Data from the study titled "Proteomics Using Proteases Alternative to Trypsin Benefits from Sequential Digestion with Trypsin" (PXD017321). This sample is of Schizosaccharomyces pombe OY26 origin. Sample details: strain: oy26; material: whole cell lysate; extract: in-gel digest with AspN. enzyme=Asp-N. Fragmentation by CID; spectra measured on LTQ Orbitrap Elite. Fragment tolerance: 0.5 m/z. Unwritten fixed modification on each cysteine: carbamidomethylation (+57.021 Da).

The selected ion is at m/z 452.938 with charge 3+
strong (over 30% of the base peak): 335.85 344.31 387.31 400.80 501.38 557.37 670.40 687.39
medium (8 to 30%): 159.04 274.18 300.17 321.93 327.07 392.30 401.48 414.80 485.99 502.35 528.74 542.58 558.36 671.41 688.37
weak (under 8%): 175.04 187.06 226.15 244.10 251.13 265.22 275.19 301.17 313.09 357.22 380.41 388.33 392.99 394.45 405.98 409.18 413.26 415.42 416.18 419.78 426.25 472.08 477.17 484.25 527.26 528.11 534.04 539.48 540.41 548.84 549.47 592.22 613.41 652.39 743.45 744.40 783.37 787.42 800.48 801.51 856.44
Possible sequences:
1. DKSIILWNLVR (99%)
Mods: none; Intensity explained: 76%; Cleavages seen: 8 of 10; Organism: Schizosaccharomyces pombe; Observed mass: 1355.792 Da; Order not shown by the fragments: S3-I5
Fragment matches: y1 175.04, y2 274.18, y3 387.31, y4 501.38, y5 687.39, y5(2+) 344.31, y6 800.48, y6(2+) 400.80, y10(3+) 414.80, b2 244.10, b6 670.40, b6(2+) 335.85, b7 856.44, b8(2+) 485.99, b9(2+) 542.58, y4-17 484.25, b2-18 226.15, b4-18 426.25, b6-18 652.39, b5 or y9(2+) 557.37, imm(W) 159.04, y3 13C 388.33, y4 13C 502.35, b6 13C 671.41, y5 13C 688.37, y6 13C 801.51